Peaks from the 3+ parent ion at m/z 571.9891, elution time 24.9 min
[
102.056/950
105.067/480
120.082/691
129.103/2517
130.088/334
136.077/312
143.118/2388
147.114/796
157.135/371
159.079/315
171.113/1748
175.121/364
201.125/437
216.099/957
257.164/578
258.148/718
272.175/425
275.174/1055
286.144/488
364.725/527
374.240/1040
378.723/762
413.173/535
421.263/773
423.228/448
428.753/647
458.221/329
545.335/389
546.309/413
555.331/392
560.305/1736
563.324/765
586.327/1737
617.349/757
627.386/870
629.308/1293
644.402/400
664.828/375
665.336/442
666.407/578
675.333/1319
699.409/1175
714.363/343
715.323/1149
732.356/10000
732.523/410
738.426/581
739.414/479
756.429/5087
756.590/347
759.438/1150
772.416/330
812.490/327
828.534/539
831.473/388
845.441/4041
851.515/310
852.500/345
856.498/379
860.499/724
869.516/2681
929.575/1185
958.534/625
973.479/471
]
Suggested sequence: AVKLSQELLGDGEVQK
How sure: secure, 99%
Modified residues: none | Theoretical neutral mass: 1712.9309 Da | Backbone bonds with an ion: 10 of 15 | From protein: Heat resistance protein YfdX1 (C3Y92_06055, A0A4P6HIE6) | Protein positions: 137-152 | Residues whose order the peaks leave open: A1-V2, K3-Q6, G12-E13
Explained peaks:
147.114 y1
275.174 y2
374.240 y3
560.305 y5
675.333 y6
732.356 y7
845.441 y8
423.228 y8^2
958.534 y9
772.416 y14^2
171.113 b2
627.386 b6
756.429 b7
378.723 b7^2
869.516 b8
129.103 y1-H2O
130.088 y1-NH3
257.164 y2-H2O
258.148 y2-NH3
715.323 y7-NH3
738.426 b7-H2O
739.414 b7-NH3
851.515 b8-H2O
852.500 b8-NH3
143.118 a2
201.125 internal-LS
216.099 internal-SQ
102.056 imm. E

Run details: Sample conditions: material: cells; genotype: wild type; treatment: electron donor: methanol; dose: 20 mM; medium: sulfate basal medium with cobalt and vitamin B12; time: mid-exponential phase. The sample was digested using trypsin. Acquisition: HCD on Orbitrap Exploris 480.